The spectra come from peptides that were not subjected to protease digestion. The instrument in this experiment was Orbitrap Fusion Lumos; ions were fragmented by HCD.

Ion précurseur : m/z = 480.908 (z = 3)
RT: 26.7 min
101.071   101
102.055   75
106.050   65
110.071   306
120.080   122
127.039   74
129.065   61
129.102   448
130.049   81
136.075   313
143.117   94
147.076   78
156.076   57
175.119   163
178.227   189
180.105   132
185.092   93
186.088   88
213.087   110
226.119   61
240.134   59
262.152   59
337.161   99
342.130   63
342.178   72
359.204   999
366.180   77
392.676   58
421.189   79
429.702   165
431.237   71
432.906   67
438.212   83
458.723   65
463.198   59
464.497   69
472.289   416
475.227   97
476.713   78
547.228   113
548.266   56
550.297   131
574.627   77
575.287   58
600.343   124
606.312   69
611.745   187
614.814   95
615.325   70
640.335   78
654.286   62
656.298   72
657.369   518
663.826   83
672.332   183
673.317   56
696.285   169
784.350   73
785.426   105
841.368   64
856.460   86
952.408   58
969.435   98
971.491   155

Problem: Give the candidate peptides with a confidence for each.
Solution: PDEKDAQGQLPSR
Assignment confidence: 99%

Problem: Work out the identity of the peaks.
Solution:
y1+	175.119
y2+	262.152
y3+	359.204
y3++	180.105
y4+	472.289
y5+	600.343
y6+	657.369
y7+	785.426
y8+	856.460
y9+	971.491
y10++	550.297
y11++	614.814
y12++	672.332
b2+	213.087
b3+	342.130
b6+	656.298
b7+	784.350
b7++	392.676
b8+	841.368
b8++	421.189
b9+	969.435
y3-NH3+	342.178
y6-NH3+	640.335
y11-NH3++	606.312
y12-NH3++	663.826
b9-NH3+	952.408
a2+	185.092
prec-NH3+++	475.227
QG internal	186.088
immonium Q	101.071
immonium E	102.055

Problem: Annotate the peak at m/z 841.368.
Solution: m/z 841.368 represents b8+, namely the first 8 residues (PDEKDAQG), charge 1+.

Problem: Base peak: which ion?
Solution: The ion observed at m/z 359.204 is y3+. It represents the last 3 residues (PSR), charge 1+.